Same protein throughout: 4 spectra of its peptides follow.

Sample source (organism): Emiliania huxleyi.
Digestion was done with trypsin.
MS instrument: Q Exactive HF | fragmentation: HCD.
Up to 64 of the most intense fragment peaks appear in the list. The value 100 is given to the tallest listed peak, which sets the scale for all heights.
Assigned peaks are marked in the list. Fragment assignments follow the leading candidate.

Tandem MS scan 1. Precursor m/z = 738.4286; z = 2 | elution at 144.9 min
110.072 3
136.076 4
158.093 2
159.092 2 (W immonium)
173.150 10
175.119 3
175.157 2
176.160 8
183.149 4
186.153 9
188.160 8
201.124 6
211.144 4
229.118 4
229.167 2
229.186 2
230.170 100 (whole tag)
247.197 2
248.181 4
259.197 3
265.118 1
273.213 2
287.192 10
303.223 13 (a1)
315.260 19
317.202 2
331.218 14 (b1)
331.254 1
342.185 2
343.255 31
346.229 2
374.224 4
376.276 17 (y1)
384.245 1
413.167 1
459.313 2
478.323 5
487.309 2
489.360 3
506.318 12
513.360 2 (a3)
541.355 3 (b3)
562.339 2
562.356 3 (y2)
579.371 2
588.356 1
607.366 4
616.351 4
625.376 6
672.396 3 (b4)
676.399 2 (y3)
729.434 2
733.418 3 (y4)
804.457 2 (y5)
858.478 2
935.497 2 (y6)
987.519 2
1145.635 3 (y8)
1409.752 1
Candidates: {"[TMT6plex]-TPLMAGNWK[TMT6plex]": 0.99}
Probable co-eluting peptide: [TMT6plex]-GSIELEELK[TMT6plex] [z=2] - 374.224 = b2; 487.309 = b3; 489.360 = y2; 616.351 = b4; 729.434 = b5; 858.478 = b6; 987.519 = b7

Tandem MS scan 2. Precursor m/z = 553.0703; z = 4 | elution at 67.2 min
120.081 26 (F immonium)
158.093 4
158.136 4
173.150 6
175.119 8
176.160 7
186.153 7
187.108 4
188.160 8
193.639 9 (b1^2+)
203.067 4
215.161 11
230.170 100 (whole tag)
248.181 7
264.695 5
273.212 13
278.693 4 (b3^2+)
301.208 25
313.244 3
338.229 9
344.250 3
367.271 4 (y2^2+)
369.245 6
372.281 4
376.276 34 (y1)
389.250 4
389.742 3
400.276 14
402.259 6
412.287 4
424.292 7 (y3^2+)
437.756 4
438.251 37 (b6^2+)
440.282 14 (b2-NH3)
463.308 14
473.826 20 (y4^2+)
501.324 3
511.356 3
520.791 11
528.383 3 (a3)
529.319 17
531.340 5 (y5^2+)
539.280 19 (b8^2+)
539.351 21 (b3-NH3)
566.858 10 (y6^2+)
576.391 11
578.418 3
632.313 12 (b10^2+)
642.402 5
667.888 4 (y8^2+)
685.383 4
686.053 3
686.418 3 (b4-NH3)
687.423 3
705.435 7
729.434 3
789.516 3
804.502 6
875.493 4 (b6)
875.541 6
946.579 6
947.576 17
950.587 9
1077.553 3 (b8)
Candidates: {"[TMT6plex]-RAVFGDSDADVNK[TMT6plex]K[TMT6plex]": 0.99}

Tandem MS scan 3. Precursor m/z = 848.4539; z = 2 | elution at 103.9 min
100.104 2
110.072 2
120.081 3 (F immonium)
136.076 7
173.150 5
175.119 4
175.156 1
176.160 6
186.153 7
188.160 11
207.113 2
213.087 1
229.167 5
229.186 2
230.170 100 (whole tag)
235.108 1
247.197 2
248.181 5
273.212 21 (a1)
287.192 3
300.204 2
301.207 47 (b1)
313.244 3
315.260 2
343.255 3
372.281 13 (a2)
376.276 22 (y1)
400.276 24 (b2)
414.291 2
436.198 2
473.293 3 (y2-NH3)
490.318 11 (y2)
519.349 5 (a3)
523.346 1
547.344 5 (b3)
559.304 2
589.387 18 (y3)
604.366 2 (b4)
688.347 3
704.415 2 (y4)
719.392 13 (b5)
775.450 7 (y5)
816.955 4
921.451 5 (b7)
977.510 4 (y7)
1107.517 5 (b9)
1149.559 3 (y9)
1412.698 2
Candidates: {"[TMT6plex]-AVFGDSDADVNK[TMT6plex]": 0.99}

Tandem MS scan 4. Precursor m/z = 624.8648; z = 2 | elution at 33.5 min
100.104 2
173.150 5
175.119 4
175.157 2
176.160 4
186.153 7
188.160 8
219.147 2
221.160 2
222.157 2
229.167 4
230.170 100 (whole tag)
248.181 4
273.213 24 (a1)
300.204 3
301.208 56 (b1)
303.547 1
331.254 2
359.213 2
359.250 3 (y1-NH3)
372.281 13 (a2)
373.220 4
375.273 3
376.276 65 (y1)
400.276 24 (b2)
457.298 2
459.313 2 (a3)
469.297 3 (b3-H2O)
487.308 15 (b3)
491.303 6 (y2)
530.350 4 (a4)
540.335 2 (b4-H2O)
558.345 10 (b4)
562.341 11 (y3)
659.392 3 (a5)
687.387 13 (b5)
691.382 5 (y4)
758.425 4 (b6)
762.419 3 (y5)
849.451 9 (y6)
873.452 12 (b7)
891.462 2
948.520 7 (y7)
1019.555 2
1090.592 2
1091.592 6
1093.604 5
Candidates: {"[TMT6plex]-AVSAEADK[TMT6plex]": 0.99}

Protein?
Triosephosphate isomerase (TIM, R1CNI7).

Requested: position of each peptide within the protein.
TPLMAGNWK (4-12), AVSAEADK (26-33), RAVFGDSDADVNKK (100-113), AVFGDSDADVNK (101-112).

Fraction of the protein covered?
The coverage comes to 31 of 253 residues, or 12%.